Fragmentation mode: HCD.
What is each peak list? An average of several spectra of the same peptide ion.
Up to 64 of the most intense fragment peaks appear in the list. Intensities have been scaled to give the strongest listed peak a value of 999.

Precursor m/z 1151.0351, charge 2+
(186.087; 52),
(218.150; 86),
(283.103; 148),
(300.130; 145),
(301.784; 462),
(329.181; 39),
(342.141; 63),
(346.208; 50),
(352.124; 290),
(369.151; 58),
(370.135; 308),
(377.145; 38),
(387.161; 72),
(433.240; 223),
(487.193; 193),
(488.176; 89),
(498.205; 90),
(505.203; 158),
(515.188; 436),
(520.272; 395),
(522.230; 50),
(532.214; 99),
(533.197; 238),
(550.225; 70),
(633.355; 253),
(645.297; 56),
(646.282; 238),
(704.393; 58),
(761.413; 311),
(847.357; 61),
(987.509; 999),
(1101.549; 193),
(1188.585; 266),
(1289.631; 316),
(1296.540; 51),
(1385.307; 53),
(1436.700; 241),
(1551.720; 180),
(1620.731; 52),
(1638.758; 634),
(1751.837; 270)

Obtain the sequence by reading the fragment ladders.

Since the precursor at m/z 1151.0351 has charge 2+, its neutral mass is 2300.056 Da.

From the C-terminus, the y series, with water plus one proton (19.018) as its origin:
y2 218.150: +199.132 = a mass that would fit A + K
y3 346.208: +128.058 = Q
y4 433.240: +87.032 = S
y5 520.272: +87.032 = S
y6 633.355: +113.083 = L/I
y7 704.393: +71.038 = A
y8 761.413: +57.020 = G
y10 987.509: +226.096 = a mass that would fit E + P
y11 1101.549: +114.040 = N
y12 1188.585: +87.036 = S
y13 1289.631: +101.046 = T
y14 1436.700: +147.069 = F
y15 1551.720: +115.020 = D
y16 1638.758: +87.038 = S
y17 1751.837: +113.079 = L/I
Going from the last y ion to the whole peptide (MH+): 549.23 = a gap of unknown composition

b series, N-terminal residue first, counted from a proton (1.007):
b2 186.087: +185.080 = a mass that would fit A + N, or G + Q
b3 300.130: +114.043 = N
b4 387.161: +87.031 = S
b5 550.225: +163.064 = Y

So far the sequence reads <185.080>NSYLSDFTSN<226.096>GALSSQ<199.132>, with masses in place of the unread parts. L is written for L/I.

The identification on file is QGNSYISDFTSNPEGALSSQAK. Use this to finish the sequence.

QG accounts for the 185.080 gap (calc. 185.080).
PE accounts for the 226.096 gap (calc. 226.095).
AK accounts for the 199.132 gap (calc. 199.132).
The whole peptide comes to 2300.056 Da, against 2300.056 measured.

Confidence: secure
Interpreted peaks: y10 (987.509); y16 (1638.758); y5 (520.272); y13 (1289.631); y8 (761.413); b4-17 (370.135); y17 (1751.837); y12 (1188.585); y6 (633.355); y14 (1436.700); b6-17 (646.282); b5-17 (533.197); y4 (433.240); y11 (1101.549); y15 (1551.720); b3-17 (283.103); b3 (300.130); b5-18 (532.214); y2 (218.150); b4 (387.161); b5 (550.225); b8-18 (847.357); y7 (704.393); b4-18 (369.151); b2 (186.087); b12-18 (1296.540); a5 (522.230); y3 (346.208); y3-17 (329.181)